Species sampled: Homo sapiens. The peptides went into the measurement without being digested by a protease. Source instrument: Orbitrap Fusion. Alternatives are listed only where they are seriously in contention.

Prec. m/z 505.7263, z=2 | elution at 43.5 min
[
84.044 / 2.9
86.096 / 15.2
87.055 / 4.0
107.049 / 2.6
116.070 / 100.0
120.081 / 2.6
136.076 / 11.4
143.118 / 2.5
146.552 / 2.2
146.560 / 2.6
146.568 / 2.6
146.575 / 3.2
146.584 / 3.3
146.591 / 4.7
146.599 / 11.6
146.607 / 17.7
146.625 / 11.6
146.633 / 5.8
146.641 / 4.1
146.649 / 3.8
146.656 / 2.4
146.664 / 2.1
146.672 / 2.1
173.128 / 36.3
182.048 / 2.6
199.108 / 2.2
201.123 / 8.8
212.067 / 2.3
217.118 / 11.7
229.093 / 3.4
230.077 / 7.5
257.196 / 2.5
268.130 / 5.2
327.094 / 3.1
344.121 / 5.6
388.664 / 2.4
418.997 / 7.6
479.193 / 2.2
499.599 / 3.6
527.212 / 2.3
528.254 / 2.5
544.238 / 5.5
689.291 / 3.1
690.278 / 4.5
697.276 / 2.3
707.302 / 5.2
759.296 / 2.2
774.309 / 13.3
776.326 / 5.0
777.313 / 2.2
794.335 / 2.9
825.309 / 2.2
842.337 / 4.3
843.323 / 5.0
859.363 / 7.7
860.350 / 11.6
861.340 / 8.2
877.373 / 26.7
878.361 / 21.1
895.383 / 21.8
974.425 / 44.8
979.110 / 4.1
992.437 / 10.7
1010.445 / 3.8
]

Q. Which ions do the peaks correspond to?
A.
ion	m/z
y1 +P	116.070
y2 +T	217.118
b2 +SL	201.123
b5 +DNN	544.238
b6 +Y	707.302
b7 +S	794.335
b8 +T	895.383
y2-H2O	199.108
b5-NH3	527.212
b6-H2O	689.291
b6-NH3	690.278
b7-H2O	776.326
b7-NH3	777.313
b8-H2O	877.373
b8-NH3	878.361
a2	173.128
parent	1010.445
NN internal	229.093
DN internal	230.077
DNN internal	344.121
NNYS internal	479.193
imm L/I	86.096
imm N	87.055
imm Y	136.076

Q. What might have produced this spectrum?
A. SLDNNYSTP (0.99)

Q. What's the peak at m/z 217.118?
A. You are looking at y2 at m/z 217.118, which corresponds to the last 2 residues (TP), charge 1+.

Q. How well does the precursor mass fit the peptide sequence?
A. The m/z should be 505.7249 in theory, so the error is +2.8 ppm.

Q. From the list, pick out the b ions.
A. b2, b5, b6, b7 and b8.

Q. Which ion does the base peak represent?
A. The ion y1 accounts for m/z 116.070: the last residue (P), charge 1+.